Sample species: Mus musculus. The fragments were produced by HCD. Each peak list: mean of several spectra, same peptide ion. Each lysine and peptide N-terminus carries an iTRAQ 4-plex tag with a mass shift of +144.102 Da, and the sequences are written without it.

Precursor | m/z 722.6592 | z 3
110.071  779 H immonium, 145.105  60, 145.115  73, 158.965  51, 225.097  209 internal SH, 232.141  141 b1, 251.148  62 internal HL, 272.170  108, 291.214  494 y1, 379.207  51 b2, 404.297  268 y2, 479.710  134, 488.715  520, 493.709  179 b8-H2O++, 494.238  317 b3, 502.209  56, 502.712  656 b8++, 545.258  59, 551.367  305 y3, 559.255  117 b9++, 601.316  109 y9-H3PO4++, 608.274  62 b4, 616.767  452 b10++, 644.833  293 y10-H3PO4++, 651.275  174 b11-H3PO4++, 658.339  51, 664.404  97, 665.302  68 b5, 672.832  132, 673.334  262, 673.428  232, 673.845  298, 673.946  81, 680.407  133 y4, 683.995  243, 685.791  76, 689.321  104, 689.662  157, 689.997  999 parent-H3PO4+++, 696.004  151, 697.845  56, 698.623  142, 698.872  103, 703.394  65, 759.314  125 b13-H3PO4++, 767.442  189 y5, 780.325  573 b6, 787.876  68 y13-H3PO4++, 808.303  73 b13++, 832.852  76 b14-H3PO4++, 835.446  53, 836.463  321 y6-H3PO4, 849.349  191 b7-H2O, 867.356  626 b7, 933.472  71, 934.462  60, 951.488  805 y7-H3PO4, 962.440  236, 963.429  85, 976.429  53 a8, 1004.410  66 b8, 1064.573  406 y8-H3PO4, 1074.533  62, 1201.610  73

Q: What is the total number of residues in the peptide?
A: The peptide is 16 residues long.

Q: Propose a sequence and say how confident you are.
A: SFDNGDSHLDS[+79.9663]SEFLK (0.98)